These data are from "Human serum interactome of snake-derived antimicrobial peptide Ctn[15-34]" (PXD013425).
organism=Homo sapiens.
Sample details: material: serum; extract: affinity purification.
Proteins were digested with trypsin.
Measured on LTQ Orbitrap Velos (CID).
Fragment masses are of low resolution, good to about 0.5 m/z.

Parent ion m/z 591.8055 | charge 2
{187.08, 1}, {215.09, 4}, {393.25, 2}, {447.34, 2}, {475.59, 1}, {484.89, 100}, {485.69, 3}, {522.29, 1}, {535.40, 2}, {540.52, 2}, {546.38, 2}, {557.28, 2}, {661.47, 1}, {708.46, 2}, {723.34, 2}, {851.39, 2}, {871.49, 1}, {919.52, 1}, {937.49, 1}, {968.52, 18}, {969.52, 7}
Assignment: LTPYADEFKV (firm, 99%)
Modified residues: none
Formula: C56H83N11O17
Share of listed intensity explained: 86%
Bond coverage: 4 of 9
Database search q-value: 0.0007
Termini: one end was not made by the enzyme
Order taken from the database: L1-T2, P3-Y4, D6-F8, K9-V10
Peaks accounted for: 708.46 is y_6, 968.52 is y_8, 484.89 is y_8++, 215.09 is b_2, 546.38 is b_5, 937.49 is b_8, 969.52 is y_8 isotope